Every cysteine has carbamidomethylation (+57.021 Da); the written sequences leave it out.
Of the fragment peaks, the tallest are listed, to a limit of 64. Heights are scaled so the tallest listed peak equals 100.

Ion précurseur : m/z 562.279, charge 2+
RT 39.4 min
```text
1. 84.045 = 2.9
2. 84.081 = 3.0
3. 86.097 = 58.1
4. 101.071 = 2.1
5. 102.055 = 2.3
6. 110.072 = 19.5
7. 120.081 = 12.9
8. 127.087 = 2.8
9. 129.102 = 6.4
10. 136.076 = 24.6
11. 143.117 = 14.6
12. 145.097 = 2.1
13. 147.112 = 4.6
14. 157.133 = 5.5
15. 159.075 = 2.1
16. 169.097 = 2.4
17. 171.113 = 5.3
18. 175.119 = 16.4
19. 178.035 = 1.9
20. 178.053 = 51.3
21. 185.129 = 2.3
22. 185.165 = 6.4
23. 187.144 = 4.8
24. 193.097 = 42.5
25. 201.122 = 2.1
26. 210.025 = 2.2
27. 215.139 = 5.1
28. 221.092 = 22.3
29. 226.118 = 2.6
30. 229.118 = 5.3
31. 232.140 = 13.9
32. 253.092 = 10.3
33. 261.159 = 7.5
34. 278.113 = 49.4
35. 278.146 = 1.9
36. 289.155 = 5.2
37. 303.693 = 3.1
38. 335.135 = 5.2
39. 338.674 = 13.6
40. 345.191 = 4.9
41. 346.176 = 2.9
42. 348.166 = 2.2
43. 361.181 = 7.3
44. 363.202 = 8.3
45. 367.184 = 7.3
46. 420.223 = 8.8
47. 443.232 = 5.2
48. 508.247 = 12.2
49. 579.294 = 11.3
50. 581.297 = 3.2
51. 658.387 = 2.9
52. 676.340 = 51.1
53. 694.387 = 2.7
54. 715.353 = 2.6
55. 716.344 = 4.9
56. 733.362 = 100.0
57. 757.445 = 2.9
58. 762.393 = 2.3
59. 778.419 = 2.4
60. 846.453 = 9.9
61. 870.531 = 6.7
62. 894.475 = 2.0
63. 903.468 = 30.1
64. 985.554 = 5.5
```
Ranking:
1. GYGLGPAFEGR (prob. 0.99)
Modified residues: none
Share of listed intensity explained: 70%
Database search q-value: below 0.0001
Source protein: Pyruvate dehydrogenase E1 component (aceE, A0A9R0NTZ8)
Species: Amycolatopsis mediterranei
Fragment annotation:
```text
1. 84.045 = 2.9 = E-H2O immonium
2. 84.081 = 3.0 = ?
3. 86.097 = 58.1 = L/I immonium
4. 101.071 = 2.1 = ?
5. 102.055 = 2.3 = E immonium
6. 110.072 = 19.5 = ?
7. 120.081 = 12.9 = F immonium
8. 127.087 = 2.8 = ?
9. 129.102 = 6.4 = ?
10. 136.076 = 24.6 = Y immonium
11. 143.117 = 14.6 = internal GL-CO
12. 145.097 = 2.1 = ?
13. 147.112 = 4.6 = ?
14. 157.133 = 5.5 = ?
15. 159.075 = 2.1 = ?
16. 169.097 = 2.4 = internal PA
17. 171.113 = 5.3 = internal GL
18. 175.119 = 16.4 = y1
19. 178.035 = 1.9 = ?
20. 178.053 = 51.3 = ?
21. 185.129 = 2.3 = ?
22. 185.165 = 6.4 = ?
23. 187.144 = 4.8 = ?
24. 193.097 = 42.5 = a2
25. 201.122 = 2.1 = ?
26. 210.025 = 2.2 = ?
27. 215.139 = 5.1 = ?
28. 221.092 = 22.3 = b2
29. 226.118 = 2.6 = internal GPA
30. 229.118 = 5.3 = ?
31. 232.140 = 13.9 = y2
32. 253.092 = 10.3 = ?
33. 261.159 = 7.5 = ?
34. 278.113 = 49.4 = b3
35. 278.146 = 1.9 = ?
36. 289.155 = 5.2 = ?
37. 303.693 = 3.1 = ?
38. 335.135 = 5.2 = ?
39. 338.674 = 13.6 = y6++
40. 345.191 = 4.9 = ?
41. 346.176 = 2.9 = ?
42. 348.166 = 2.2 = ?
43. 361.181 = 7.3 = y3
44. 363.202 = 8.3 = ?
45. 367.184 = 7.3 = y7++
46. 420.223 = 8.8 = ?
47. 443.232 = 5.2 = y9-H2O++
48. 508.247 = 12.2 = y4
49. 579.294 = 11.3 = y5
50. 581.297 = 3.2 = ?
51. 658.387 = 2.9 = ?
52. 676.340 = 51.1 = y6
53. 694.387 = 2.7 = ?
54. 715.353 = 2.6 = y7-H2O
55. 716.344 = 4.9 = ?
56. 733.362 = 100.0 = y7
57. 757.445 = 2.9 = ?
58. 762.393 = 2.3 = ?
59. 778.419 = 2.4 = ?
60. 846.453 = 9.9 = y8
61. 870.531 = 6.7 = ?
62. 894.475 = 2.0 = ?
63. 903.468 = 30.1 = y9
64. 985.554 = 5.5 = ?
```

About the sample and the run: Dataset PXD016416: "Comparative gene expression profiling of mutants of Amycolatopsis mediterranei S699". Taxon: Amycolatopsis mediterranei S699. The sample: material: cells. Proteins were proteolysed with trypsin. MS used: Q Exactive.